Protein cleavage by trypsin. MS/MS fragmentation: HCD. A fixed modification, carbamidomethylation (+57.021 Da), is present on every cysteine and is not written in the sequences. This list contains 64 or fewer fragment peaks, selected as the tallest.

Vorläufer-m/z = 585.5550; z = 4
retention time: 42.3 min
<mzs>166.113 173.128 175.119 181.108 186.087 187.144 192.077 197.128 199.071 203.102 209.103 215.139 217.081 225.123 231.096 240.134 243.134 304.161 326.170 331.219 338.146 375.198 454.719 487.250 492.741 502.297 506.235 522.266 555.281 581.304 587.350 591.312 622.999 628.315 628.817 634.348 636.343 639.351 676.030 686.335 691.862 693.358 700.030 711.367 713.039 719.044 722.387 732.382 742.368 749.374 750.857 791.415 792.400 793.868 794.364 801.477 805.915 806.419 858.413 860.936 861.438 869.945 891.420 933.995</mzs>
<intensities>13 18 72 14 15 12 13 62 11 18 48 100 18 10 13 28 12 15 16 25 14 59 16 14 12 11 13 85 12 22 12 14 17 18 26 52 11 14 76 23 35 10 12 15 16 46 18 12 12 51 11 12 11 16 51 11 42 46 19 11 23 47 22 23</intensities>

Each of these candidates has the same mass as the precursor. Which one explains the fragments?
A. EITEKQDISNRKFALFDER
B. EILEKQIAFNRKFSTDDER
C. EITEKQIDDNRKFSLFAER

Answer: C, EITEKQIDDNRKFSLFAER. Matched b and y ions: 8 for A, 3 for B and 13 for C.

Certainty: 99%
Fragment matches:
  175.12 y1 +R
  304.16 y2 +E
  375.20 y3 +A
  522.27 y4 +F
  722.39 y6 +SL
  634.35 y10++
  691.86 y11++ +D
  749.37 y12++ +D
  805.92 y13++ +I
  869.95 y14++ +Q
  934.00 y15++ +K
  623.00 y15+++
  243.13 b2 +EI
  860.94 y14-H2O++
  861.44 y14-NH3++
  225.12 b2-H2O
  326.17 b3-H2O
  711.37 b6-H2O
  215.14 a2
  581.30 precursor-NH3++++
  203.10 internal TE-CO
  231.10 internal TE
  487.25 internal TEKQ
  806.42 y13++ isotope